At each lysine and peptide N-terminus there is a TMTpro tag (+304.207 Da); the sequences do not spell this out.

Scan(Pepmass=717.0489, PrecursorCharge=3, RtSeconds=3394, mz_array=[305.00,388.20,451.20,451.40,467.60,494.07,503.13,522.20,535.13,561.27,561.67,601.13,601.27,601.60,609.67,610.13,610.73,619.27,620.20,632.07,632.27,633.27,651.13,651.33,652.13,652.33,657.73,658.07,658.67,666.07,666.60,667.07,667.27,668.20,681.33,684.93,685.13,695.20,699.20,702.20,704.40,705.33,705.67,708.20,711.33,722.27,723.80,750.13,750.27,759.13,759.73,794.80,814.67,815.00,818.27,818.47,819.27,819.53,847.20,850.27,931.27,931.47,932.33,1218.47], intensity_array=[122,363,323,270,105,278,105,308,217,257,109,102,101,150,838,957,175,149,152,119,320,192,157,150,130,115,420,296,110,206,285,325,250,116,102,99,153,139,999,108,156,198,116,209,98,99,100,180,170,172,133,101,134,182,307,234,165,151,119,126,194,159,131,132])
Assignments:
| m/z | ion |
|---|---|
| 451.20 | y1 |
| 503.13 | b7++ |
| 535.13 | b2 |
| 561.27 | y2-H2O |
| 610.13 | b9++ |
| 632.07 | b3 |
| 666.60 | b10++ |
| 750.27 | b12++ or y12-H2O++ |
| 818.27 | y5 |
| 847.20 | b5 |
| 931.27 | y6 |
| 1218.47 | b9 |
Sequence: DDPSQSANVLGE(-h2o)AQK
Confidence in the match: 0.25
Alternatives: something else (prob. 0.75)
Neutral mass: 2148.125 Da

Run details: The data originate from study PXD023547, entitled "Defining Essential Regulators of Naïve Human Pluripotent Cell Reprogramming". In terms of species, the sample is from Homo sapiens. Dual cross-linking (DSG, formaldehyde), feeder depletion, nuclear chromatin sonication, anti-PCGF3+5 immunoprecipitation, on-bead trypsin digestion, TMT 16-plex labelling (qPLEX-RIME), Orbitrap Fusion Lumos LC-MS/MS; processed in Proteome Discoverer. Experimental condition: material: pluripotent stem cell chromatin; extract: anti-PCGF3+5 chromatin immunoprecipitation (RIME). The digestion used trypsin. Instrument: Orbitrap Fusion Lumos, CID. Fragment tolerance: 0.5 m/z.